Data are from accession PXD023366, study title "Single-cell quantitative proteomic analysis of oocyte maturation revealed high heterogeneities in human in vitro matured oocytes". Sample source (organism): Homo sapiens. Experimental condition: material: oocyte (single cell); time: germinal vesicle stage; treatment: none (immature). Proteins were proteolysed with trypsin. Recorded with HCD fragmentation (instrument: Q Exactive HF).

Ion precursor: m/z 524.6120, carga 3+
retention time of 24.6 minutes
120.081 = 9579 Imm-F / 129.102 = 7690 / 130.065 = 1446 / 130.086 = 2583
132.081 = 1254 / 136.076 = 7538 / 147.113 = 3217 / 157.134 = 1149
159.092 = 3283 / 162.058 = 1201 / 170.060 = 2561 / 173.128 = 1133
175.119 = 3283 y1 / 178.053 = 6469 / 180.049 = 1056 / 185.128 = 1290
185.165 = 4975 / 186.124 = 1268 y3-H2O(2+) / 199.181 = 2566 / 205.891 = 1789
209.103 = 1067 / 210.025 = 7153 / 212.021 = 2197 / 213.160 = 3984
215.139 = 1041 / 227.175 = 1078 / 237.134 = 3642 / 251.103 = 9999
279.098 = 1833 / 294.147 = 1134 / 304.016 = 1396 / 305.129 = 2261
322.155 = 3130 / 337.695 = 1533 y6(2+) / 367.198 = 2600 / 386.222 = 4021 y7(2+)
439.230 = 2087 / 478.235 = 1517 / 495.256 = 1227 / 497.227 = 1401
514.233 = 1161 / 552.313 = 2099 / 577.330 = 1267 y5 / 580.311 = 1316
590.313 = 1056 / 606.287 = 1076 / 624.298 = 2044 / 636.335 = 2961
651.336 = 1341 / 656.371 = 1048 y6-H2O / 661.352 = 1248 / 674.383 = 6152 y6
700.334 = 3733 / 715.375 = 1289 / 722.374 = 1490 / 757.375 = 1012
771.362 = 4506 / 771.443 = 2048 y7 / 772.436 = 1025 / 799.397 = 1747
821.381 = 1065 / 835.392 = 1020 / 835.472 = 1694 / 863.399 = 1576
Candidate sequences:
* ASHTVGFTPPTSLTR | probable
Monoisotopic mass: 1570.8104 Da
Matched intensity: 18%
Organism: Homo sapiens
Observed mass: 1570.814 Da
Specificity: one end was not made by the enzyme